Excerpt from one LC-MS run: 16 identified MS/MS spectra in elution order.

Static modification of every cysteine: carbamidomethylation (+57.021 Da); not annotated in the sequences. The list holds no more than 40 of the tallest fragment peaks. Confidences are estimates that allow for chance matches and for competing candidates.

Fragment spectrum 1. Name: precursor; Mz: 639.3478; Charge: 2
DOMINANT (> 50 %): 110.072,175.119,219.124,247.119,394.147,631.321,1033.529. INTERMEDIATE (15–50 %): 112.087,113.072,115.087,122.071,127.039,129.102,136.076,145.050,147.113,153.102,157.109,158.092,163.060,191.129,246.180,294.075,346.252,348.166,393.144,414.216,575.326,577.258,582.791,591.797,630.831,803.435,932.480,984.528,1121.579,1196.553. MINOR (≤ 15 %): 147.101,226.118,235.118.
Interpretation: RHPEAVHYLR
Certainty: 90%
Modified residues: none
Molecular formula: C57H88N20O14
Matched intensity: 26%
Cleavages seen: 4 of 9
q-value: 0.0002
Precursor neutral mass: 1276.681 Da
Matched peaks:
110.072 immonium H
112.087 immonium R-NH3
136.076 immonium Y
157.109 y1-H2O
158.092 y1-NH3
175.119 y1
414.216 b7 2+
630.831 precursor-NH3 2+
984.528 y8
1121.579 y9

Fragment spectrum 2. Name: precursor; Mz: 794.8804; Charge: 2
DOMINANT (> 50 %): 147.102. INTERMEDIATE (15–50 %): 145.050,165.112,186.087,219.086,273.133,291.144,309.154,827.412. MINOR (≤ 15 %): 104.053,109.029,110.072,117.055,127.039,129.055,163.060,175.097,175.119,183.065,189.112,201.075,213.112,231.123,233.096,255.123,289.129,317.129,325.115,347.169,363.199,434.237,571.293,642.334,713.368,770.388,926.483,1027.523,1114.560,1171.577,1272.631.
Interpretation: ANMTGSTVGGAAHASTR
Certainty: 99%
Modified residues: none
Molecular formula: C62H105N23O24S
Matched intensity: 29%
Cleavages seen: 14 of 16
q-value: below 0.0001
Precursor neutral mass: 1587.746 Da
Matched peaks:
104.053 immonium M
110.072 immonium H
175.119 y1
186.087 b2
289.129 a3
317.129 b3
363.199 y3
434.237 y4
571.293 y5
642.334 y6
713.368 y7
770.388 y8
827.412 y9
926.483 y10
1027.523 y11
1114.560 y12
1171.577 y13
1272.631 y14

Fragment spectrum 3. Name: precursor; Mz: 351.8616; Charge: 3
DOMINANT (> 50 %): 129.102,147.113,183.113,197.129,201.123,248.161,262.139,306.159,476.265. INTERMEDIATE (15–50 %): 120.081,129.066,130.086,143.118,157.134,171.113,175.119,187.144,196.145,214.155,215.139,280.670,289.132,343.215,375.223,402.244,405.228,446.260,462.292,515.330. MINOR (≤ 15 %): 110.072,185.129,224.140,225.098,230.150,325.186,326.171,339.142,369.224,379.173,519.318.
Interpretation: NSHVAVAIDK
Certainty: 99%
Modified residues: none
Molecular formula: C45H76N14O15
Matched intensity: 25%
Cleavages seen: 5 of 9
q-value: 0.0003
Precursor neutral mass: 1052.563 Da
Matched peaks:
110.072 immonium H
129.102 y1-H2O
130.086 y1-NH3
147.113 y1
262.139 y2
339.142 b3
375.223 y3
446.260 y4

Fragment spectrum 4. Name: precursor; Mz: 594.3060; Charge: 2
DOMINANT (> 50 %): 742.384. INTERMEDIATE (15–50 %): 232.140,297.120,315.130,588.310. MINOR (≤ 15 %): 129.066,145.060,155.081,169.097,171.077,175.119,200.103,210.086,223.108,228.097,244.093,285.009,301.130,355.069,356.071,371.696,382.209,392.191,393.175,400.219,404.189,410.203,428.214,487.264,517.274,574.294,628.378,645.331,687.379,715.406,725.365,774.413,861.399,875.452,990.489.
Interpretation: GSTSLPASPSAGR
Certainty: 99%
Modified residues: none
Molecular formula: C48H82N16O19
Matched intensity: 50%
Cleavages seen: 7 of 12
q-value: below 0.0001
Precursor neutral mass: 1186.597 Da
Matched peaks:
129.066 internal-AG
145.060 b2
169.097 internal-PA
175.119 y1
228.097 b3-H2O
232.140 y2
315.130 b4-H2O
371.696 y8 2+
428.214 b5-H2O
487.264 y5
574.294 y6
645.331 y7
742.384 y8

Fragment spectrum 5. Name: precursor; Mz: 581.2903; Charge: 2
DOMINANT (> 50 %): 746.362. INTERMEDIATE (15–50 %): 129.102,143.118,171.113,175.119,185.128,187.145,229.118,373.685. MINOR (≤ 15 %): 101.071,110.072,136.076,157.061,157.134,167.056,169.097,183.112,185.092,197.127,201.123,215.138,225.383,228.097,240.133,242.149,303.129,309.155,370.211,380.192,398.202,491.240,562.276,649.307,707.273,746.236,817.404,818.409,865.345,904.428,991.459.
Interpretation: GLSSAPSAGMAGR
Certainty: 99%
Modified residues: none
Molecular formula: C46H80N16O17S
Matched intensity: 57%
Cleavages seen: 8 of 12
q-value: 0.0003
Precursor neutral mass: 1160.566 Da
Matched peaks:
143.118 a2
169.097 internal-AP
171.113 b2
175.119 y1
183.112 internal-LS-H2O
185.092 internal-PS
201.123 internal-LS
240.133 b3-H2O
373.685 y8 2+
398.202 b5-H2O
491.240 y5
562.276 y6
649.307 y7
746.362 y8
817.404 y9
904.428 y10
991.459 y11

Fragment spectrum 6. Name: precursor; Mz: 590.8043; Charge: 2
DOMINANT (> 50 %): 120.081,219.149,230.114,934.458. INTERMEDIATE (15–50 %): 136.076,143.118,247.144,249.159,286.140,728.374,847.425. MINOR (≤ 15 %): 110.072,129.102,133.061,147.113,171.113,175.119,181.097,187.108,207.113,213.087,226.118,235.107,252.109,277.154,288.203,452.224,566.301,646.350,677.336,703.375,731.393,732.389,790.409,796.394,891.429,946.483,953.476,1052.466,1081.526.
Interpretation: VFSGSGGATELR
Certainty: 99%
Modified residues: none
Molecular formula: C50H81N15O18
Matched intensity: 56%
Cleavages seen: 8 of 11
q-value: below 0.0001
Precursor neutral mass: 1179.594 Da
Matched peaks:
120.081 immonium F
175.119 y1
207.113 internal-FS-CO
219.149 a2
230.114 internal-GAT
235.107 internal-FS
247.144 b2
288.203 y2
646.350 y6
703.375 y7
790.409 y8
847.425 y9
934.458 y10
1081.526 y11

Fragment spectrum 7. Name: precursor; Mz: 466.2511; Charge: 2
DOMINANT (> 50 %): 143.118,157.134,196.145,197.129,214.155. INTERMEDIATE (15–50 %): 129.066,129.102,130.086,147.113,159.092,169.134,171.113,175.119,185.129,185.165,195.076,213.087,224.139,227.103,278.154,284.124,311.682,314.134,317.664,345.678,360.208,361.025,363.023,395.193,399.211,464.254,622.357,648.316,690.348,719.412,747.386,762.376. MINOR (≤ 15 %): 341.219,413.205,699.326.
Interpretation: QLPESVMK
Certainty: 99%
Modified residues: none
Molecular formula: C40H70N10O13S
Matched intensity: 26%
Cleavages seen: 4 of 7
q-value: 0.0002
Precursor neutral mass: 930.488 Da
Matched peaks:
129.102 y1-H2O
130.086 y1-NH3
147.113 y1
214.155 a2
224.139 b2-H2O
278.154 y2
314.134 internal-PES
345.678 y6 2+
413.205 internal-PESV
464.254 y4
690.348 y6

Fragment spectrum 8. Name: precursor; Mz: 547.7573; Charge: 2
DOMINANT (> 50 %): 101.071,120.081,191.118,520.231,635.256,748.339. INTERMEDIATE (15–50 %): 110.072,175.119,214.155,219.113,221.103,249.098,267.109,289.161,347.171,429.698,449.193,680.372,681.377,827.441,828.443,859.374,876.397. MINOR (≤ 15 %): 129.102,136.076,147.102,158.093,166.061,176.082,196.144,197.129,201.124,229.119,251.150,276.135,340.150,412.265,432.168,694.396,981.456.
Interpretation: AFQIDACGGR
Certainty: 99%
Modified residues: only the fixed ones
Molecular formula: C45H71N15O15S
Matched intensity: 68%
Cleavages seen: 7 of 9
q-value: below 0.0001
Precursor neutral mass: 1093.500 Da
Matched peaks:
101.071 immonium Q
120.081 immonium F
158.093 y1-NH3
175.119 y1
191.118 a2
201.124 internal-ID-CO
219.113 b2
229.119 internal-ID
276.135 internal-FQ
289.161 y3
347.171 b3
429.698 y8-H2O 2+
432.168 y4-NH3
449.193 y4
520.231 y5
635.256 y6
748.339 y7
859.374 y8-NH3
876.397 y8

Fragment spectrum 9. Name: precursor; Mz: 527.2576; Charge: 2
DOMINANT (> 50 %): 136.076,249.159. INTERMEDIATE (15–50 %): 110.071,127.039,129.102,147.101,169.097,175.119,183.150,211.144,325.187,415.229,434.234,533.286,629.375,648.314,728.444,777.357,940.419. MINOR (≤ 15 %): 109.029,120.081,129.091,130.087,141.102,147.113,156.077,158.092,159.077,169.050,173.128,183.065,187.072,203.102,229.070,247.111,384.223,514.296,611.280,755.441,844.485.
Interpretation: IYEDNMLR
Certainty: 99%
Modified residues: none
Molecular formula: C45H72N12O15S
Matched intensity: 39%
Cleavages seen: 5 of 7
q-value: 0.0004
Precursor neutral mass: 1052.501 Da
Matched peaks:
136.076 immonium Y
158.092 y1-NH3
175.119 y1
249.159 a2
533.286 y4
648.314 y5
777.357 y6
940.419 y7

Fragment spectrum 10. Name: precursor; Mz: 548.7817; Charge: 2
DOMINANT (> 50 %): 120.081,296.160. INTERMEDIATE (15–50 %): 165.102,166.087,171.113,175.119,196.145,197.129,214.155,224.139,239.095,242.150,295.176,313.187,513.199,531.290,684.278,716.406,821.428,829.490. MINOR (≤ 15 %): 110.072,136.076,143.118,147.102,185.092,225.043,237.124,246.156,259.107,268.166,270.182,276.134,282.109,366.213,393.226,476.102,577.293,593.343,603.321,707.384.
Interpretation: FQNNSLFAR
Certainty: 99%
Modified residues: none
Molecular formula: C49H73N15O14
Matched intensity: 28%
Cleavages seen: 6 of 8
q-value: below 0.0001
Precursor neutral mass: 1095.549 Da
Matched peaks:
120.081 immonium F
175.119 y1
246.156 y2
259.107 b2-NH3
276.134 b2
393.226 y3
593.343 y5
707.384 y6
821.428 y7

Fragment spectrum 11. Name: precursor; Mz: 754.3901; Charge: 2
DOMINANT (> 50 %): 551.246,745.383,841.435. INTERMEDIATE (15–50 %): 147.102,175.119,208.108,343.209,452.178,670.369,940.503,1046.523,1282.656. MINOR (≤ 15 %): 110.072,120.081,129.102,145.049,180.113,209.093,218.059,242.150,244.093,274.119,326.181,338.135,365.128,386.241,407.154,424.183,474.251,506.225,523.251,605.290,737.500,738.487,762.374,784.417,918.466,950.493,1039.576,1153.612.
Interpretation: QPENVVGNPVMPAR
Certainty: 99%
Modified residues: none
Molecular formula: C64H106N20O20S
Matched intensity: 71%
Cleavages seen: 10 of 13
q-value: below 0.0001
Precursor neutral mass: 1506.766 Da
Matched peaks:
175.119 y1
208.108 b2-H2O
209.093 b2-NH3
244.093 internal-EN
326.181 y3-NH3
338.135 b3-NH3
343.209 y3
452.178 b4-NH3
474.251 y4
551.246 b5-NH3
670.369 y6
745.383 precursor-H2O 2+
784.417 y7
841.435 y8
940.503 y9
1039.576 y10
1153.612 y11
1282.656 y12

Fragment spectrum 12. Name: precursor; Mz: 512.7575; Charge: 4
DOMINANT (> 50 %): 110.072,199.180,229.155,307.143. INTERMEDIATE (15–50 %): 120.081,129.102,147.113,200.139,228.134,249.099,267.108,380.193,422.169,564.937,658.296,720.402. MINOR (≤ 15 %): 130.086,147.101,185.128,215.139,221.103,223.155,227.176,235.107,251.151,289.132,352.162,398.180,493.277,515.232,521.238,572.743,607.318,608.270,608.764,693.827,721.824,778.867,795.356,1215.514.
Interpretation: IIEHLNIADFSHHVDCK
Certainty: 99%
Modified residues: only the fixed ones
Molecular formula: C90H138N26O27S
Matched intensity: 83%
Cleavages seen: 14 of 16
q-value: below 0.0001
Precursor neutral mass: 2047.001 Da
Matched peaks:
110.072 immonium H
120.081 immonium F
129.102 y1-H2O
130.086 y1-NH3
147.113 y1
185.128 internal-IA
199.180 a2
200.139 internal-LN-CO
223.155 internal-HL-CO
227.176 b2
228.134 internal-LN
235.107 internal-FS
249.099 internal-EH-H2O
251.151 internal-HL
267.108 internal-EH
289.132 y2-H2O
307.143 y2
352.162 internal-HVD
380.193 internal-IEH
398.180 y6 2+
422.169 y3
493.277 b4
515.232 y8 2+
521.238 y4
564.937 y14 3+
572.743 y9 2+
658.296 y5
720.402 b6
721.824 y12 2+
795.356 y6
1215.514 y10

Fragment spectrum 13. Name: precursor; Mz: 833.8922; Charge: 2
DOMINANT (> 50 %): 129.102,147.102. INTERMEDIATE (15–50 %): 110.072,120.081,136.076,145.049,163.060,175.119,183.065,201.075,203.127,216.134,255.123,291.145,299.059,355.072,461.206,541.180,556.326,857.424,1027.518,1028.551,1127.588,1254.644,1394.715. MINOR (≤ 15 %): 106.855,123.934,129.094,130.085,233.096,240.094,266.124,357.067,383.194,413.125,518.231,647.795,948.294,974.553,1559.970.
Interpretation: DCHGAVGLWDVGGPAR
Certainty: 90%
Modified residues: only the fixed ones
Molecular formula: C71H107N23O22S
Matched intensity: 24%
Cleavages seen: 6 of 15
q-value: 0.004
Precursor neutral mass: 1665.770 Da
Matched peaks:
110.072 immonium H
175.119 y1
266.124 internal-HGA
413.125 b3
541.180 b5
556.326 y6
857.424 y8
1027.518 y10
1254.644 y13

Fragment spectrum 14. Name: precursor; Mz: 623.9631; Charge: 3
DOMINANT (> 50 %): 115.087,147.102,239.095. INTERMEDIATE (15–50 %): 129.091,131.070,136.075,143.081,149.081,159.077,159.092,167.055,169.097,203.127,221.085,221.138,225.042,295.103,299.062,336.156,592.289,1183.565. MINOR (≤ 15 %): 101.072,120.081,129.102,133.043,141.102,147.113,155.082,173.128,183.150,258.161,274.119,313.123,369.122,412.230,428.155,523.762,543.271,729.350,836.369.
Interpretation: AADGSWVPATNAWMHQK
Certainty: 90%
Modified residues: none
Molecular formula: C83H120N24O24S
Matched intensity: 30%
Cleavages seen: 6 of 16
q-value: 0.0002
Precursor neutral mass: 1868.867 Da
Matched peaks:
101.072 immonium Q
115.087 a2
129.102 y1-H2O
143.081 b2
147.113 y1
159.092 immonium W
412.230 y3
543.271 y4
592.289 y10 2+
729.350 y5
1183.565 y10

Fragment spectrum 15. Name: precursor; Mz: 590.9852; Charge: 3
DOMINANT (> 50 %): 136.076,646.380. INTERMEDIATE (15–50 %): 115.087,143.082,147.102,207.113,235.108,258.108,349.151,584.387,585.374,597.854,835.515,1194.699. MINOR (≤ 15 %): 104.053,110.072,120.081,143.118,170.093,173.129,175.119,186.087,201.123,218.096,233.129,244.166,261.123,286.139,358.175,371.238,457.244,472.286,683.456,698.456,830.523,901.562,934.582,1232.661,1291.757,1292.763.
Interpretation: YANMPPYVHLLTPVR
Certainty: 99%
Modified residues: none
Molecular formula: C83H127N21O20S
Matched intensity: 66%
Cleavages seen: 11 of 14
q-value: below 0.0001
Precursor neutral mass: 1769.934 Da
Matched peaks:
104.053 immonium M
110.072 immonium H
136.076 immonium Y
175.119 y1
186.087 internal-AN
207.113 a2
233.129 internal-PY-CO
235.108 b2
261.123 internal-PY
349.151 b3
358.175 internal-PPY
371.238 y3
457.244 internal-PPYV
472.286 y4
585.374 y5
597.854 y10 2+
646.380 y11 2+
698.456 y6
835.515 y7
934.582 y8
1194.699 y10
1291.757 y11
1292.763 y11 isotope
Further peaks fit a co-eluting peptide: AADLGISDEAFVALRPK [z=3] - b2 143.082, y2 244.166, b3 258.108, y5 584.387, y6 683.456, y7 830.523, y8 901.562, y11 1232.661

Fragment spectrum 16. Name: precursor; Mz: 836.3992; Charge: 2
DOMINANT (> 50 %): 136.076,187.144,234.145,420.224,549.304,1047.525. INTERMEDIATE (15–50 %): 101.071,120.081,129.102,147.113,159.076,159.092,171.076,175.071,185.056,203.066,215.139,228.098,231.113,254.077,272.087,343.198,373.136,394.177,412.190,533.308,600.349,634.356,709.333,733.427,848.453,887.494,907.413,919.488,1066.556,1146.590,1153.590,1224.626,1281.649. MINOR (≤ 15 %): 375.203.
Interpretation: DSSTGASFADVTLWSK
Certainty: 99%
Modified residues: none
Molecular formula: C73H110N18O27
Matched intensity: 58%
Cleavages seen: 13 of 15
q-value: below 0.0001
Precursor neutral mass: 1670.784 Da
Matched peaks:
120.081 immonium F
129.102 y1-H2O
147.113 y1
159.076 internal-TG
159.092 immonium W
175.071 a2
185.056 b2-H2O
187.144 internal-TL-CO
203.066 b2
215.139 internal-TL
234.145 y2
272.087 b3-H2O
373.136 b4-H2O
420.224 y3
533.308 y4
634.356 y5
733.427 y6
848.453 y7
919.488 y8
1066.556 y9
1153.590 y10
1224.626 y11
1281.649 y12

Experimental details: The material is from Chlamydomonas reinhardtii. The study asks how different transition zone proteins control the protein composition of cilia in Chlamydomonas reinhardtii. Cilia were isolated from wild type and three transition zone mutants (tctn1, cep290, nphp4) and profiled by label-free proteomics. Cilia isolated by pH shock deciliation and sucrose gradient; RIPA lysis, acetone precipitation, reduction/alkylation, trypsin digestion in SDC; nano-LC C18 (EASY-nLC1200) on Q Exactive HF-X, DDA top 20 HCD; label-free quantification. Experimental condition: strain: 21gr (CC-1690, mt+); genotype: wild type; material: cilia. The proteins were cleaved with trypsin. Fragment ions were generated by HCD.